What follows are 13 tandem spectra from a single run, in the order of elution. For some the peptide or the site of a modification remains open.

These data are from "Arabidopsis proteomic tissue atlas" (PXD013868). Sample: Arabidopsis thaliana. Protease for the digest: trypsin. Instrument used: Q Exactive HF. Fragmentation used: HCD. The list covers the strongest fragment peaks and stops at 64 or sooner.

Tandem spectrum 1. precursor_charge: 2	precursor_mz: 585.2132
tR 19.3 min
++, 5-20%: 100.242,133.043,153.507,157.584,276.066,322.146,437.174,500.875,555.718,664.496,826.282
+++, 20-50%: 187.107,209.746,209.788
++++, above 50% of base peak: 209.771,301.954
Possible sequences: {"C(cam)DEGAAEDM(ox)R": 0.60}
Peaks accounted for: a1+ 133.043 | b2+ 276.066 | y3+ 437.174

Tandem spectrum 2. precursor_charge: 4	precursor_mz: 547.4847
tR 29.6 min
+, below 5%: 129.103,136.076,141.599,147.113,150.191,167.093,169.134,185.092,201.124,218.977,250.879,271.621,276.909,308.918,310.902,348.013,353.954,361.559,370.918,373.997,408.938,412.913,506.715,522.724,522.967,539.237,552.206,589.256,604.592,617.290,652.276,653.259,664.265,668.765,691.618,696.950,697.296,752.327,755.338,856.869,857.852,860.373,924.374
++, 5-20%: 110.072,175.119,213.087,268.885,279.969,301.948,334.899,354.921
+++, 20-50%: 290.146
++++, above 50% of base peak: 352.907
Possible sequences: {"VPDYGHSQGQGHGDVTM(ox)DDR": 0.90}
Calculated mass: 2185.9083 Da
Precursor error: +0.6 ppm
Explained intensity: 23%
Backbone bonds with an ion: 9 of 19
Residues whose order the peaks leave open: V1-P2, D3-Y4, G5-Q8, G9-H12, G13-D14, M17-D18
Peaks accounted for: imm(H) 110.072 | imm(Y) 136.076 | a2+ 169.134 | y1+ 175.119 | y2+ 290.146 | y4+ 552.206 | y5-CH4SO+ 589.256 | y12++ 652.276 | y5+ 653.259 | y18+++ 664.265 | y6+ 752.327 | y16++ 856.869 | y8-CH4SO+ 860.373 | y8+ 924.374

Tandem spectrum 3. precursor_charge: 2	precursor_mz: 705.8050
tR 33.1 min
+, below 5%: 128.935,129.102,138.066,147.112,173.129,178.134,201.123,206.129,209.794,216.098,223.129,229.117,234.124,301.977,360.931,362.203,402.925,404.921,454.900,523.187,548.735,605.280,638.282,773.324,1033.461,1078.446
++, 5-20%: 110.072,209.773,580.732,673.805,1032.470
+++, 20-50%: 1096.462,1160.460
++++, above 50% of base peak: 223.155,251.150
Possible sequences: {"HLPM(ox)YDEM(ox)SQK": 0.90}
Calculated mass: 1409.5955 Da
Precursor error: -0.1 ppm
Explained intensity: 85%
Backbone bonds with an ion: 4 of 10
Residues whose order the peaks leave open: H1-L2, P3-D6, E7-M8, S9-Q10
Peaks accounted for: imm(H) 110.072 | y1-H2O+ 129.102 | y1+ 147.112 | internal SQ 216.098 | a2+ 223.155 | b2+ 251.150 | y3+ 362.203 | internal PM(ox)YD 523.187 | y9-CH4SO++ 548.735 | y9++ 580.732 | y5+ 638.282 | parent-CH4SO++ 673.805 | b6+ 773.324 | y9-CH4SO+ 1096.462 | y9+ 1160.460

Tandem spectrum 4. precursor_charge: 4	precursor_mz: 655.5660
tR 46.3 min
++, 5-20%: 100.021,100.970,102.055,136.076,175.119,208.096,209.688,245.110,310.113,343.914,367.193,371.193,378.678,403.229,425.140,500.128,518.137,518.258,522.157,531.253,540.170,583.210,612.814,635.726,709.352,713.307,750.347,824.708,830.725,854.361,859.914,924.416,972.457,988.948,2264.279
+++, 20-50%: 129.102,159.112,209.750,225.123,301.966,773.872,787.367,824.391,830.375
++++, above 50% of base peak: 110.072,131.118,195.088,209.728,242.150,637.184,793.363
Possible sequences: {"LQEGSKEEATESERPETSLDVER": 0.99}
Calculated mass: 2618.2307 Da
Precursor error: +1.6 ppm
Explained intensity: 35%
Backbone bonds with an ion: 11 of 22
Residues whose order the peaks leave open: L1-Q2, G4-K6, S12-L19, V21-E22
Peaks accounted for: imm(E) 102.055 | y1+ 175.119 | b2-NH3+ 225.123 | b2+ 242.150 | b3+ 371.193 | y3+ 403.229 | y4+ 518.258 | y12++ 709.352 | y20+++ 750.347 | y13++ 773.872 | y21+++ 793.363 | y14++ 824.391 | y15++ 859.914 | y16++ 924.416 | b9+ 972.457 | y17++ 988.948

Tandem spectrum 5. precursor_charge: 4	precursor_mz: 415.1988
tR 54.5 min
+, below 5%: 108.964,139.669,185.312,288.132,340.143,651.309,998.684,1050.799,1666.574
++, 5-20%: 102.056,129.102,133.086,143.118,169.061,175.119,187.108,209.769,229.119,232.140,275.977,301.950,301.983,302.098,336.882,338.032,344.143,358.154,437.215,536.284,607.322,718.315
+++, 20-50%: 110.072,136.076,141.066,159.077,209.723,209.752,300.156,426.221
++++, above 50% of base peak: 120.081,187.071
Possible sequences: {"EGFAVHGIEYEGHGR": 0.90}
Calculated mass: 1656.7645 Da
Precursor error: +1.0 ppm
Explained intensity: 61%
Backbone bonds with an ion: 4 of 14
Residues whose order the peaks leave open: E1-G2, F3-E11, G12-H13
Peaks accounted for: a1+ 102.056 | imm(H) 110.072 | imm(F) 120.081 | imm(Y) 136.076 | a2+ 159.077 | b2-H2O+ 169.061 | y1+ 175.119 | b2+ 187.071 | y2+ 232.140 | internal GIE 300.156 | y4+ 426.221 | internal HGIE 437.215

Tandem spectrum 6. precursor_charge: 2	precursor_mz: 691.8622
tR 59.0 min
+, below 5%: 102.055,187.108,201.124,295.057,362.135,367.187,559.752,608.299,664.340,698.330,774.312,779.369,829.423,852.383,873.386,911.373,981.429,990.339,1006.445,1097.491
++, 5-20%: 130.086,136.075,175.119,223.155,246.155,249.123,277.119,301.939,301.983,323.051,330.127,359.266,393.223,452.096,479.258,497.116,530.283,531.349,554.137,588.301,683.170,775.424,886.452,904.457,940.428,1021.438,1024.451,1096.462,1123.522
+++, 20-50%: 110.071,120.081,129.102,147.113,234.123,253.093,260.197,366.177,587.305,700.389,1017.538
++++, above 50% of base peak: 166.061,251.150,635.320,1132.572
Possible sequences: {"IHDLEEDTAVLK": 0.99}
Calculated mass: 1381.7089 Da
Precursor error: +0.7 ppm
Explained intensity: 55%
Backbone bonds with an ion: 9 of 11
Residues whose order the peaks leave open: E6-D7, T8-A9
Peaks accounted for: imm(E) 102.055 | imm(H) 110.071 | y1-H2O+ 129.102 | y1-NH3+ 130.086 | y1+ 147.113 | a2+ 223.155 | b2+ 251.150 | internal HD 253.093 | y2+ 260.197 | y3+ 359.266 | b3+ 366.177 | b4+ 479.258 | y5+ 531.349 | b5+ 608.299 | y11++ 635.320 | y7+ 775.424 | b7+ 852.383 | y8-H2O+ 886.452 | y8+ 904.457 | b9-H2O+ 1006.445 | y9+ 1017.538 | b9+ 1024.451 | b10+ 1123.522 | y10+ 1132.572

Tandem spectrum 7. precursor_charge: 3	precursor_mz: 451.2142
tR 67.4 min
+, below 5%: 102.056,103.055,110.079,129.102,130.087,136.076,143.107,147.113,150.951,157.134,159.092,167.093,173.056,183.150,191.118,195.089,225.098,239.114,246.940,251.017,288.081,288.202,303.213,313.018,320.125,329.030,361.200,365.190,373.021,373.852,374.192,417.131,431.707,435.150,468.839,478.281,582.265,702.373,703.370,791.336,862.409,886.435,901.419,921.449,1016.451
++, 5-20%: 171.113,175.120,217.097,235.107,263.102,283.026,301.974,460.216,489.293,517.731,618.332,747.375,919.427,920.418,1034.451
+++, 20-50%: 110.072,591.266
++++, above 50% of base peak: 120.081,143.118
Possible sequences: {"GIFDGDEEWRK": 0.99}
Calculated mass: 1350.6204 Da
Precursor error: +0.3 ppm
Explained intensity: 74%
Backbone bonds with an ion: 9 of 10
Residues whose order the peaks leave open: G1-I2
Peaks accounted for: imm(E) 102.056 | imm(F) 120.081 | y1-H2O+ 129.102 | y1-NH3+ 130.087 | a2+ 143.118 | y1+ 147.113 | imm(W) 159.092 | b2+ 171.113 | internal DG 173.056 | internal FD-CO 235.107 | internal FD 263.102 | internal DGD 288.081 | y2+ 303.213 | internal FDG 320.125 | y5-H2O++ 365.190 | y5++ 374.192 | y6++ 431.707 | internal FDGD 435.150 | y7++ 460.216 | y3+ 489.293 | y8++ 517.731 | y9-H2O++ 582.265 | y9++ 591.266 | y4+ 618.332 | y5+ 747.375 | y6+ 862.409 | y7-H2O+ 901.419 | y7+ 919.427 | y8-H2O+ 1016.451 | y8+ 1034.451

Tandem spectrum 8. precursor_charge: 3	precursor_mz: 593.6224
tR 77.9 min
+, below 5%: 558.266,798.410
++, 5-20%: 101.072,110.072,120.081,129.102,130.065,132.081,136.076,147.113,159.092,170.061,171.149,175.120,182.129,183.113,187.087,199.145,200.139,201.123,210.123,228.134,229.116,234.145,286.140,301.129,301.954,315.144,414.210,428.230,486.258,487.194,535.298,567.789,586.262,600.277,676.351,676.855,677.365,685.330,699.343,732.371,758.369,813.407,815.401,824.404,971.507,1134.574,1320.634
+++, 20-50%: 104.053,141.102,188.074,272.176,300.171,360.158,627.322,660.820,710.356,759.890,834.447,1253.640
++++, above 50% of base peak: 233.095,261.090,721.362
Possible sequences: {"MEVVGEYHIGEFVNR": 0.99}
Calculated mass: 1777.8458 Da
Precursor error: -0.2 ppm
Explained intensity: 57%
Backbone bonds with an ion: 11 of 14
Residues whose order the peaks leave open: G5-E6, F12-N14
Peaks accounted for: imm(M) 104.053 | imm(H) 110.072 | imm(F) 120.081 | imm(Y) 136.076 | internal VV-CO 171.149 | y1+ 175.120 | internal VV 199.145 | internal EV-CO 201.123 | internal EV 229.116 | a2+ 233.095 | b2+ 261.090 | internal VGE 286.140 | internal YH 301.129 | b3+ 360.158 | y8++ 486.258 | internal GEYH 487.194 | y4+ 535.298 | b10++ 558.266 | y9++ 567.789 | y11++ 660.820 | y12++ 710.356 | y6+ 721.362 | y13++ 759.890 | y14-H2O++ 815.401 | y14++ 824.404 | y7+ 834.447 | y8+ 971.507 | y9+ 1134.574 | y11+ 1320.634
Apparently also in the isolation window: LWQVPETLHEEALSK (3+, m/z 593.98): y1+ 147.113 | y2+ 234.145 | b2+ 300.171 | b3+ 428.230 | y6+ 676.351 | y7+ 813.407 | y11+ 1253.640

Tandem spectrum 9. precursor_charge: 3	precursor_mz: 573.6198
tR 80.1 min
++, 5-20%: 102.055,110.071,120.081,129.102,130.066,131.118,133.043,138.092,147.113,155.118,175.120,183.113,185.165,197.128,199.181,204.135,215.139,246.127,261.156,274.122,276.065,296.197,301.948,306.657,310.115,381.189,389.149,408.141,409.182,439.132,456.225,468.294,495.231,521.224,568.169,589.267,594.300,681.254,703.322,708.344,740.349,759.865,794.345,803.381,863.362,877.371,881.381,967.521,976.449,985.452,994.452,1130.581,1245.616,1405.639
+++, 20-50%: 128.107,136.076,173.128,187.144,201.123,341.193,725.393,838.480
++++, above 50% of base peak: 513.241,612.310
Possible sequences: {"VTLC(cam)DYELIVGDHGK": 0.99}
Calculated mass: 1717.8345 Da
Precursor error: +1.8 ppm
Explained intensity: 81%
Backbone bonds with an ion: 13 of 14
Residues whose order the peaks leave open: V1-T2
Peaks accounted for: imm(E) 102.055 | imm(H) 110.071 | y1-H2O+ 129.102 | imm(C(cam)) 133.043 | imm(Y) 136.076 | y1+ 147.113 | a2+ 173.128 | b2-H2O+ 183.113 | internal TL-CO 187.144 | internal TL-H2O 197.128 | b2+ 201.123 | y2+ 204.135 | internal TL 215.139 | internal LC(cam)-CO 246.127 | internal LC(cam) 274.122 | internal C(cam)D 276.065 | b3-H2O+ 296.197 | y6++ 306.657 | internal GDH 310.115 | y3+ 341.193 | internal LC(cam)D 389.149 | internal DYE 408.141 | internal VGDH 409.182 | y4+ 456.225 | y5-H2O+ 495.231 | y5+ 513.241 | internal DYEL 521.224 | internal C(cam)DYE 568.169 | b5+ 589.267 | y6-H2O+ 594.300 | y6+ 612.310 | y12++ 703.322 | y7+ 725.393 | y13++ 759.865 | y8+ 838.480 | b7-H2O+ 863.362 | b7+ 881.381 | y9+ 967.521 | b8-H2O+ 976.449 | b8+ 994.452 | y10+ 1130.581 | y11+ 1245.616 | y12+ 1405.639

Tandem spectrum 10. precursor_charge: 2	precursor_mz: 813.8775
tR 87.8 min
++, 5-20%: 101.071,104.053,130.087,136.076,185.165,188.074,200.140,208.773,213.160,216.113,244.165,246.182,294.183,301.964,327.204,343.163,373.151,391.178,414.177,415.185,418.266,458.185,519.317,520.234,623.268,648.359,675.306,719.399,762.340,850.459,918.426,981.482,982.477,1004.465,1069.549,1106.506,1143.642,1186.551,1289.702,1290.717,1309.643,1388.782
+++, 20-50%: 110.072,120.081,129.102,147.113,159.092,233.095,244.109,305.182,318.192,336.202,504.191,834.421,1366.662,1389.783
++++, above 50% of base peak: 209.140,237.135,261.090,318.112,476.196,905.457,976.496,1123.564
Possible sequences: {"MEGWFAADAETISAK": 0.99}
Calculated mass: 1625.7396 Da
Precursor error: +0.5 ppm
Explained intensity: 61%
Backbone bonds with an ion: 12 of 14
Residues whose order the peaks leave open: M1-E2, S13-A14
Peaks accounted for: imm(M) 104.053 | imm(F) 120.081 | y1-H2O+ 129.102 | y1-NH3+ 130.087 | y1+ 147.113 | imm(W) 159.092 | y2-H2O+ 200.140 | internal GW-CO 216.113 | a2+ 233.095 | internal GW 244.109 | b2+ 261.090 | y3+ 305.182 | b3+ 318.112 | internal EGW 373.151 | internal GWF 391.178 | y4+ 418.266 | a4+ 476.196 | b4+ 504.191 | y5+ 519.317 | y6+ 648.359 | y7+ 719.399 | y8+ 834.421 | y9+ 905.457 | y10+ 976.496 | y11+ 1123.564 | y12+ 1309.643 | y13+ 1366.662

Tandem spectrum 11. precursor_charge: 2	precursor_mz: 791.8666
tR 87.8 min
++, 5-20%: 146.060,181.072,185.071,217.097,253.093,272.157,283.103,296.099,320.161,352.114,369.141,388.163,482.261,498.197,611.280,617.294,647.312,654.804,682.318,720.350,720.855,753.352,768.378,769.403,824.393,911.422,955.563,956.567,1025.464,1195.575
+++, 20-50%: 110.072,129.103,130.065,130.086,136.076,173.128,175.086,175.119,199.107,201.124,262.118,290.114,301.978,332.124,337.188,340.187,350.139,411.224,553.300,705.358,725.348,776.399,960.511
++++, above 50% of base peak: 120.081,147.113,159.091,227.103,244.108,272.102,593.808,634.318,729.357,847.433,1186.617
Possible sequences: {"NSWGLNWGDSGYVK": 0.90}
Calculated mass: 1581.7212 Da
Precursor error: -1.6 ppm
Explained intensity: 17%
Backbone bonds with an ion: 6 of 13
Residues whose order the peaks leave open: N1-W3, G4-L5, G8-D9, S10-V13
Peaks accounted for: y1-H2O+ 129.103 | y1-NH3+ 130.086 | imm(Y) 136.076 | y1+ 147.113 | imm(W) 159.091 | b3+ 388.163 | y5+ 553.300 | y12-H2O++ 682.318 | y7+ 725.348 | y8+ 911.422 | y9+ 1025.464 | y11+ 1195.575

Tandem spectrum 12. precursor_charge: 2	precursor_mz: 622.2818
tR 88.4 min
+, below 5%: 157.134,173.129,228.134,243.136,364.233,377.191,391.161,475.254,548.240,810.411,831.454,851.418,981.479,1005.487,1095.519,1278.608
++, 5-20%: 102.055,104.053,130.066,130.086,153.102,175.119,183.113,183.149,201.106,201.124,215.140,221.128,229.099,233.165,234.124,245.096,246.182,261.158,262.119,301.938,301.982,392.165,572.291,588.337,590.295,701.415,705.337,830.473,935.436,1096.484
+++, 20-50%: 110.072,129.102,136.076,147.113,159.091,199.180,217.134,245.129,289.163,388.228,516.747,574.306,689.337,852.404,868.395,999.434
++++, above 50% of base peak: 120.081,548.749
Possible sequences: {"FPM(ox)YDWVGGR": 0.99}
Calculated mass: 1242.5492 Da
Precursor error: -0.1 ppm
Explained intensity: 57%
Backbone bonds with an ion: 8 of 9
Residues whose order the peaks leave open: none
Peaks accounted for: imm(M) 104.053 | imm(F) 120.081 | imm(Y) 136.076 | imm(W) 159.091 | y1+ 175.119 | a2+ 217.134 | internal PM(ox) 245.096 | b2+ 245.129 | y3+ 289.163 | y4+ 388.228 | b3+ 392.165 | y9-CH4SO++ 516.747 | y9++ 548.749 | y5+ 574.306 | y6+ 689.337 | y7+ 852.404 | y8-CH4SO+ 935.436 | y8+ 999.434 | y9+ 1096.484

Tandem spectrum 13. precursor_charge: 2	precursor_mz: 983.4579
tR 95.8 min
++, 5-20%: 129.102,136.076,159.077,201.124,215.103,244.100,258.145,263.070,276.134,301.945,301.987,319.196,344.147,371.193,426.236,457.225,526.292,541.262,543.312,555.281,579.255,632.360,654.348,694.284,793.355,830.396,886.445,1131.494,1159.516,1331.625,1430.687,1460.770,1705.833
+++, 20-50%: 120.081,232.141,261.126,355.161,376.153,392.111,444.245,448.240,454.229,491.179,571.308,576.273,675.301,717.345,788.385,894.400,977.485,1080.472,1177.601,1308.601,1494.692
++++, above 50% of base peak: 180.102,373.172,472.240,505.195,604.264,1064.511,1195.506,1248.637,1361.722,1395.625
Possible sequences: {"TGVDVVSLDWTVDM(ox)AEGR": 0.90}
Calculated mass: 1964.9150 Da
Precursor error: -7.0 ppm
Explained intensity: 43%
Backbone bonds with an ion: 13 of 17
Residues whose order the peaks leave open: T1-G2, M14-E16, G17-R18
Peaks accounted for: b2+ 159.077 | y2+ 232.141 | b3+ 258.145 | b4-H2O+ 355.161 | internal GVDV 371.193 | b4+ 373.172 | a5+ 444.245 | b5-H2O+ 454.229 | b5+ 472.240 | a6+ 543.312 | b6+ 571.308 | y5+ 579.255 | y6+ 694.284 | y14-H2O++ 788.385 | y7+ 793.355 | y8-CH4SO+ 830.396 | b9+ 886.445 | y8+ 894.400 | y9+ 1080.472 | y10+ 1195.506 | y11+ 1308.601 | y12-CH4SO+ 1331.625 | y12+ 1395.625 | y13-CH4SO+ 1430.687 | y13+ 1494.692
Apparently also in the isolation window: IM(ox)DEVIAISSEEAIETAK (2+, m/z 982.99): b2+ 261.126 | y3+ 319.196 | b3+ 376.153 | y4+ 448.240 | b4+ 505.195 | b5+ 604.264 | y6+ 632.360 | b6+ 717.345 | y9+ 977.485 | y10+ 1064.511 | y11+ 1177.601 | y12+ 1248.637 | y13+ 1361.722